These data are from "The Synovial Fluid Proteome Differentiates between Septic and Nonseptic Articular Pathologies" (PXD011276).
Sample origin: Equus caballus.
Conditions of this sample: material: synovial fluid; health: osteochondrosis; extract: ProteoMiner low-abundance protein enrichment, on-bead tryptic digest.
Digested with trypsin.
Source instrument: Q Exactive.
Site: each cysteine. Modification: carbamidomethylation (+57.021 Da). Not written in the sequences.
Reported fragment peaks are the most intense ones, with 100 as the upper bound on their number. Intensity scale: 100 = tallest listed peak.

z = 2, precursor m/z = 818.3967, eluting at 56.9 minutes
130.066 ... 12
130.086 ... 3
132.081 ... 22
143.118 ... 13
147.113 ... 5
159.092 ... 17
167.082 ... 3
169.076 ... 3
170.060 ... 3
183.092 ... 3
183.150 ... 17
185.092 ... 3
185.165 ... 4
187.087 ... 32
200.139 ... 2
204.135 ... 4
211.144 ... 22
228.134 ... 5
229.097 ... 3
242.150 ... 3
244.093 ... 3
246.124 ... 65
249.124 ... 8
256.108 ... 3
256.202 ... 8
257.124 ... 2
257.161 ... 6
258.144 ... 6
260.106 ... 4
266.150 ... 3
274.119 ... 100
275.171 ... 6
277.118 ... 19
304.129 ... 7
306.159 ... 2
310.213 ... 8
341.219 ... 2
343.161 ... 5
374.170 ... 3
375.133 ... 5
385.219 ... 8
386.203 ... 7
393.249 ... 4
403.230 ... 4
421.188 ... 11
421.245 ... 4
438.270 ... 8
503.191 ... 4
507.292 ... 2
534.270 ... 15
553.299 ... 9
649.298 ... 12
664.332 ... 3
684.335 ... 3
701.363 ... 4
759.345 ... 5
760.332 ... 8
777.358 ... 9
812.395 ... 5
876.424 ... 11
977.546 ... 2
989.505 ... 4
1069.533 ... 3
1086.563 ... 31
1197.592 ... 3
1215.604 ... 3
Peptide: SWFEPLVQDMQQK 0.99
Modifications: none; Molecular formula: C74H110N18O22S; Calculated monoisotopic mass: 1634.7763 Da; Error: +1.6 ppm; Share of listed intensity explained: 76%; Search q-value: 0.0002
Assignments: 130.09 is y1-17, 147.11 is y1, 159.09 is imm(W), 183.15 is internal-PL-28, 200.14 is internal-VQ-28, 211.14 is internal-PL, 228.13 is internal-VQ, 244.09 is internal-QD, 246.12 is a2, 249.12 is internal-FE-28, 256.11 is b2-18, 257.12 is internal-QQ, 257.16 is y2-18, 258.14 is y2-17, 260.11 is internal-MQ, 274.12 is b2, 275.17 is y2, 277.12 is internal-FE, 310.21 is internal-PLV, 341.22 is internal-LVQ, 343.16 is internal-VQD, 374.17 is internal-FEP, 375.13 is internal-QDM, 385.22 is y3-18, 386.20 is y3-17, 403.23 is y3, 421.19 is b3, 438.27 is internal-PLVQ, 503.19 is internal-QDMQ, 534.27 is y4, 553.30 is internal-PLVQD, 649.30 is y5, 684.34 is internal-PLVQDM, 759.35 is y6-18, 760.33 is y6-17, 777.36 is y6, 876.42 is y7, 989.51 is y8, 1069.53 is y9-17, 1086.56 is y9, 1197.59 is y10-18, 1215.60 is y10